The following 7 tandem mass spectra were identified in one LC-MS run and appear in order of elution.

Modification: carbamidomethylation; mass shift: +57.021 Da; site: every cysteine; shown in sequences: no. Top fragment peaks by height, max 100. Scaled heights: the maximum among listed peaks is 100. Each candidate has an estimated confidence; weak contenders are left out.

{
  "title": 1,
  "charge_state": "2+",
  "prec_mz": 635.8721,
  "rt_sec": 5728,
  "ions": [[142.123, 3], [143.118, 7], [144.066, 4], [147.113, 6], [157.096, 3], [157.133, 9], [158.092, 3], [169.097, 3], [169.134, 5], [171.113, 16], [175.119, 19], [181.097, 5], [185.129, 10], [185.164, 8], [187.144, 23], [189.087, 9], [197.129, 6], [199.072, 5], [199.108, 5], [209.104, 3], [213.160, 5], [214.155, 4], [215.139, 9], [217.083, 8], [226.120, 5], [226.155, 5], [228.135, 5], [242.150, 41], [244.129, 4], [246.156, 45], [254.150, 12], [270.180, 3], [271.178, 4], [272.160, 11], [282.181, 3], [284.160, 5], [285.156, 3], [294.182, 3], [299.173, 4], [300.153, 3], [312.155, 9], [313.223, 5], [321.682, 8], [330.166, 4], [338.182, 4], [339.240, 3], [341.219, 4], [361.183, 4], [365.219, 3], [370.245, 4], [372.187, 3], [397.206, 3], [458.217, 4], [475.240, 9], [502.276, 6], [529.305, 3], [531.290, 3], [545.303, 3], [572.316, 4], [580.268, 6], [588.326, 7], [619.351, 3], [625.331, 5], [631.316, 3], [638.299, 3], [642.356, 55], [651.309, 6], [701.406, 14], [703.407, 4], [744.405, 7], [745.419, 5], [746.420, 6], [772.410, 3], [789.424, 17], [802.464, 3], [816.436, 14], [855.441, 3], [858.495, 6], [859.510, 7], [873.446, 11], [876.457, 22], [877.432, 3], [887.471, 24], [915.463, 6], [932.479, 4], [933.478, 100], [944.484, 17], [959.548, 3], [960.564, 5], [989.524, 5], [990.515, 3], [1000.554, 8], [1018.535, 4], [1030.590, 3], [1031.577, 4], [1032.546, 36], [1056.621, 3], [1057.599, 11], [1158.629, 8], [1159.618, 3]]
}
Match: LTPTLTLLQDR
Posterior probability: 90%
Peaks accounted for: 158.092 y1-NH3, 175.119 y1, 187.144 a2, 197.129 b2-H2O, 215.139 b2, 294.182 b3-H2O, 531.290 y4, 745.419 y6, 858.495 y7, 959.548 y8

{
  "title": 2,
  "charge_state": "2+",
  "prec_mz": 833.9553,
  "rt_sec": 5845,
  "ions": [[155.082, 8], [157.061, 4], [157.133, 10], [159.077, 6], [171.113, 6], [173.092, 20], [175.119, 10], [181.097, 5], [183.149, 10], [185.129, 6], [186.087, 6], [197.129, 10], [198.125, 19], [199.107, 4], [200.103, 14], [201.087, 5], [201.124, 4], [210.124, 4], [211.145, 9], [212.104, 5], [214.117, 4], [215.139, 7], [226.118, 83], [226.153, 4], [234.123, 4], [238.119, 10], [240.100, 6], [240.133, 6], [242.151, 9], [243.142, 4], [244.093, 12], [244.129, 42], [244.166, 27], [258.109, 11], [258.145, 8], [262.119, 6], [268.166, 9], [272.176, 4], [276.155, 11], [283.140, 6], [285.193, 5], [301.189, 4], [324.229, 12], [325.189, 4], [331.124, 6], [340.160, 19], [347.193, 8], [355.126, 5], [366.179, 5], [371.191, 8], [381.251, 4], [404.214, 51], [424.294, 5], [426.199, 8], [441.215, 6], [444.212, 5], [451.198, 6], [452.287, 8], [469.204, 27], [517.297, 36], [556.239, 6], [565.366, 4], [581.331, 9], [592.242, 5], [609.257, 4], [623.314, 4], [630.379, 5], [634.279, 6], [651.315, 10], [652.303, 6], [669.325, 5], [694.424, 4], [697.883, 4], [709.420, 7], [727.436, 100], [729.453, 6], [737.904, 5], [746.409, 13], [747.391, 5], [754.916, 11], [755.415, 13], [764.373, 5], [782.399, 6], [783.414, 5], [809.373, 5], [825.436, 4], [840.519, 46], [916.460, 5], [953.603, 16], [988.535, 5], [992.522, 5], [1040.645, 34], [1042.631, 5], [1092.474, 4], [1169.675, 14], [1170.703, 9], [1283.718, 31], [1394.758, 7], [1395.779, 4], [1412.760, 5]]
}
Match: GTPQNESILPIIGAEK
Posterior probability: 99%
Peaks accounted for: 159.077 b2, 238.119 b3-H2O, 240.100 internal GAE-H2O, 242.151 internal IGA, 258.109 internal GAE, 258.145 y2-H2O, 276.155 y2, 324.229 internal ILP, 331.124 internal NES, 340.160 internal PQN, 347.193 y3, 366.179 b4-H2O, 371.191 internal IGAE, 381.251 internal PIIG, 404.214 y4, 444.212 internal NESI, 452.287 internal PIIGA, 469.204 internal PQNE, 517.297 y5, 556.239 internal PQNES, 581.331 internal PIIGAE, 609.257 b6-H2O, 630.379 y6, 669.325 internal PQNESI, 697.883 y13-NH3^2, 709.420 y7-H2O, 727.436 y7, 746.409 y14-NH3^2, 754.916 y14^2, 755.415 y14^2+i, 809.373 b8-H2O, 825.436 p-NH3^2, 840.519 y8, 953.603 y9, 1040.645 y10, 1169.675 y11, 1283.718 y12, 1394.758 y13-NH3

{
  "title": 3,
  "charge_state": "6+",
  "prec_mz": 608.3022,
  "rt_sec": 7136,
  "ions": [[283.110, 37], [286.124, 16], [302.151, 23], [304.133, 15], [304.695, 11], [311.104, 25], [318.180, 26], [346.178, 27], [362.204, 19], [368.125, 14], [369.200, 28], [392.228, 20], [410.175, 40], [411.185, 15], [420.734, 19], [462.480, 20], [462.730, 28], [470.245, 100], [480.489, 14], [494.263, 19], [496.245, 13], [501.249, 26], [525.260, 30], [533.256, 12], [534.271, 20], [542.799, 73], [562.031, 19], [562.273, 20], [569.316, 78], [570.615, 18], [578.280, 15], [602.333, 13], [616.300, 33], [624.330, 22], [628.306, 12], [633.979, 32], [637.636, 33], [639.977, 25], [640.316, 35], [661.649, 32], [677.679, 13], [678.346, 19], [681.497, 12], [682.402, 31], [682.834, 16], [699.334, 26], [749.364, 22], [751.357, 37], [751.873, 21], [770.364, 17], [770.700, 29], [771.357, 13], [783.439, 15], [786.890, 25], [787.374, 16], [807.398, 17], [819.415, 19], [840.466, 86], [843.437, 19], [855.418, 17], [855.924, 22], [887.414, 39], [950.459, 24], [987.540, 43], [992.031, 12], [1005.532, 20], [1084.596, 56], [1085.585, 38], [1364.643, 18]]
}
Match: M(+15.99)YVPAHFEESRPEALHALMTAYPFGTLVTHGR
Posterior probability: 90%
Peaks accounted for: 283.110 a2, 286.124 internal MTA-H2O, 302.151 internal PFG, 304.133 internal MTA, 311.104 b2, 346.178 b3-CH4SO, 362.204 y10^3, 369.200 y3, 392.228 y7^2, 410.175 b3, 420.734 y8^2, 470.245 y4, 494.263 y9^2, 542.799 y10^2, 569.316 y5, 624.330 y11^2, 637.636 b16^3, 682.402 y6, 783.439 y7, 840.466 y8, 887.414 b15^2, 987.540 y9, 1084.596 y10

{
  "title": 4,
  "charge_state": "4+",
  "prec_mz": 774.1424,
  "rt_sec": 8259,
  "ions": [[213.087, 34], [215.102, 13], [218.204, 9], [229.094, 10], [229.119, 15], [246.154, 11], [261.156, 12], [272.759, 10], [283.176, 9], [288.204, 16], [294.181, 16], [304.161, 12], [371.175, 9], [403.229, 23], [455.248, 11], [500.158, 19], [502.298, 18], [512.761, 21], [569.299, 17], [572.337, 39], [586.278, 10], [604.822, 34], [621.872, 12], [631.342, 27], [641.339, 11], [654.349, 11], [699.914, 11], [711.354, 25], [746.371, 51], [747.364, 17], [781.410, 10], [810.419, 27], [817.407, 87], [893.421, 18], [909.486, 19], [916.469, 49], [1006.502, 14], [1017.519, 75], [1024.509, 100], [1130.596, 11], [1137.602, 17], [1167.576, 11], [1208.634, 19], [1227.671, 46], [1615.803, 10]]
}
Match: (-17.03)-QMKPGSVVVDLAAAQGGNCPLTVADEVVER
Posterior probability: 99%
Peaks accounted for: 215.102 internal VD, 229.094 internal GGN, 229.119 internal DL, 283.176 internal KPG, 304.161 y2, 371.175 b3, 403.229 y3, 455.248 b9^2, 502.298 y4, 512.761 b10^2, 569.299 b11^2, 604.822 b12^2, 631.342 y5, 711.354 b7, 746.371 y6, 810.419 b8, 817.407 y7, 909.486 b9, 916.469 y8, 1006.502 b10-H2O, 1017.519 y9, 1024.509 b10, 1130.596 y10, 1137.602 b11, 1208.634 b12, 1227.671 y11

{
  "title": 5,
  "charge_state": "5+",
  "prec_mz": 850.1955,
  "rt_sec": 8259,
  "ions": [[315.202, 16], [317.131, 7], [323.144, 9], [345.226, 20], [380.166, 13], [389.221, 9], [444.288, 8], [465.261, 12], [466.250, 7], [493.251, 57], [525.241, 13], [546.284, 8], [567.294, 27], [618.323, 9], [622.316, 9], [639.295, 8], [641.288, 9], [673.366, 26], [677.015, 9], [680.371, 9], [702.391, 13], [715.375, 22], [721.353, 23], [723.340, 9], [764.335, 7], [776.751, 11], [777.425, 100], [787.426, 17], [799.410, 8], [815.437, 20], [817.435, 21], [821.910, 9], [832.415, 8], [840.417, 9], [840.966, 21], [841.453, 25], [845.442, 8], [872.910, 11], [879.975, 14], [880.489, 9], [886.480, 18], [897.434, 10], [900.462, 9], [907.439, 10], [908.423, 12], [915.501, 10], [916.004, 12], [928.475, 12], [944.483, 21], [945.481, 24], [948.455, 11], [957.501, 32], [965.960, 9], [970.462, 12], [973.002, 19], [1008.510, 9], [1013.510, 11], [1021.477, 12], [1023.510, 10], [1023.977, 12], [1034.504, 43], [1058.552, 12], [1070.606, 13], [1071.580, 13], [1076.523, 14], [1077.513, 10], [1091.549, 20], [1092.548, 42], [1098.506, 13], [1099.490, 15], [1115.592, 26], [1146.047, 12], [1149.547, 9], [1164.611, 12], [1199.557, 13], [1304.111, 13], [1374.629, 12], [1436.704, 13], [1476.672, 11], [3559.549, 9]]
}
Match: NAHGLPMWNFDWTATHVDQLFVHHQDDPCPLTQYR
Posterior probability: 90%
Peaks accounted for: 323.144 b3, 380.166 b4, 389.221 y6^2, 465.261 a5, 466.250 y3, 493.251 b5, 567.294 y4, 680.371 y5, 721.353 b7, 777.425 y6, 907.439 b8, 1021.477 b9, 1034.504 y8, 1077.513 y17^2, 1149.547 y9, 1374.629 y11-H2O
Likely also present: ASVPCGPINTLDEVFENEQVVAR [z=3] - 345.226 y3, 815.437 y7, 944.483 y8, 1091.549 y9

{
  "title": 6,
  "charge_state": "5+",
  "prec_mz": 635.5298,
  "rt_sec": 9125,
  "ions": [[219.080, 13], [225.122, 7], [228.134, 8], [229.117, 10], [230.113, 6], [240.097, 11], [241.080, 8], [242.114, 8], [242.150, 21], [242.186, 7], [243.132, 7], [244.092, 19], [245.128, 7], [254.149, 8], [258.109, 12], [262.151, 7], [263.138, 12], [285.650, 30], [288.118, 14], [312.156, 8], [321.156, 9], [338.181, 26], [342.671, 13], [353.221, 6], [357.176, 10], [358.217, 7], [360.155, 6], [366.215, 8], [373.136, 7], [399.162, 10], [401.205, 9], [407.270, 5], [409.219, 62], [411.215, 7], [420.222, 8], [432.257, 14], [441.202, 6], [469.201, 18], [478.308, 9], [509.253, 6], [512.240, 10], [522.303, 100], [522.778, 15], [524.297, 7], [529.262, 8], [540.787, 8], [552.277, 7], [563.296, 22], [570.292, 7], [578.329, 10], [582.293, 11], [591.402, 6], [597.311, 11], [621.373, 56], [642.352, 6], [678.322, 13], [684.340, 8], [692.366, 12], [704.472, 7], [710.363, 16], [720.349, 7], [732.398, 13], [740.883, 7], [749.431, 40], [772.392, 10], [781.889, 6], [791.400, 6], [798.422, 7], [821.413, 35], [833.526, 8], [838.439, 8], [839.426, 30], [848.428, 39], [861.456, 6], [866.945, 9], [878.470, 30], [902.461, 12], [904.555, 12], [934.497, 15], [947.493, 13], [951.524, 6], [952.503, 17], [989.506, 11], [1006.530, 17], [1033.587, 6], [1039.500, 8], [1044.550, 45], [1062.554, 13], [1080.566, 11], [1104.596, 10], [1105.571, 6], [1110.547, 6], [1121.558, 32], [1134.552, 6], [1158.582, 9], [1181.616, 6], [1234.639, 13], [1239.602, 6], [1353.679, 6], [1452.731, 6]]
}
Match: ELKPGAGGEIQLTDAIQSMLDQEQVLAYR
Posterior probability: 99%
Peaks accounted for: 219.080 internal SM, 225.122 b2-H2O, 228.134 internal QV, 229.117 internal LD, 230.113 internal QE-CO, 240.097 internal QE-H2O, 242.150 internal IQ, 242.186 internal LK, 243.132 b2, 244.092 internal DQ, 254.149 b5-H2O^2, 258.109 internal QE, 288.118 internal TDA, 321.156 y2-NH3, 338.181 y2, 353.221 b3-H2O, 357.176 internal LDQ, 360.155 internal MLD, 373.136 internal DQE, 401.205 internal LTDA, 409.219 y3, 411.215 b9-H2O^2, 469.201 internal PGAGGE, 522.303 y4, 540.787 b11^2, 552.277 y9-H2O^2, 578.329 b6-H2O, 621.373 y5, 692.366 b8-H2O, 732.398 y6-NH3, 740.883 b15^2, 749.431 y6, 781.889 y13-H2O^2, 821.413 b9-H2O, 839.426 b9, 861.456 b17^2, 878.470 y7, 934.497 b10-H2O, 952.503 b10, 989.506 y8-NH3, 1006.530 y8, 1062.554 b11-H2O, 1080.566 b11, 1121.558 y9, 1234.639 y10, 1353.679 y25^2

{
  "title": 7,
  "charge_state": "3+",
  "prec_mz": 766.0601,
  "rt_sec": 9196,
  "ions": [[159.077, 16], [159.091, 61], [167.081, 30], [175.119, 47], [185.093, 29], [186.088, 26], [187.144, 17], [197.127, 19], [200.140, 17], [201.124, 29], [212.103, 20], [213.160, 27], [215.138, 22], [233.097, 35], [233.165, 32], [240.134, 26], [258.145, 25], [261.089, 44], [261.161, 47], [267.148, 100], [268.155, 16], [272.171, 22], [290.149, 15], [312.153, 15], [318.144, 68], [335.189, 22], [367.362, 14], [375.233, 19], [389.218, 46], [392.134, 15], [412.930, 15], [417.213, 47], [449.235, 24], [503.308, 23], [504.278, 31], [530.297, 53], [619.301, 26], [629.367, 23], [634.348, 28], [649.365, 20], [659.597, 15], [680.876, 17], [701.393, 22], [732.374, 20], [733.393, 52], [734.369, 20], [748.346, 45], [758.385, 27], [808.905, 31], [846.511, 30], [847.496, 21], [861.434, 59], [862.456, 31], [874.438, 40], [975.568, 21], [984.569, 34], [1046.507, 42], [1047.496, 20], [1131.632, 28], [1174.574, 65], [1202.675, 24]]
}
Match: FLLTLGYAGWGAGQLEDELSR
Posterior probability: 90%
Peaks accounted for: 159.091 imm. W, 175.119 y1, 186.088 internal GAG, 233.165 a2, 261.161 b2, 375.233 y3, 504.278 y4, 619.301 y5, 748.346 y6, 861.434 y7, 1046.507 y9, 1174.574 y11

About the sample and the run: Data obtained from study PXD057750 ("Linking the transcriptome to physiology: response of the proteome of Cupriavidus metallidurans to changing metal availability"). Sample origin: Cupriavidus metallidurans CH34. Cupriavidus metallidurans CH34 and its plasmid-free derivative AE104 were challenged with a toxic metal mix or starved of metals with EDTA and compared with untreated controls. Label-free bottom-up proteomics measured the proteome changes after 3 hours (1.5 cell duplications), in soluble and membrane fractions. Sample conditions: medium: Tris-buffered mineral salt medium with sodium gluconate. The digestion used trypsin. The mass spectrometer used was Orbitrap Exploris 480, with HCD as the fragmentation method.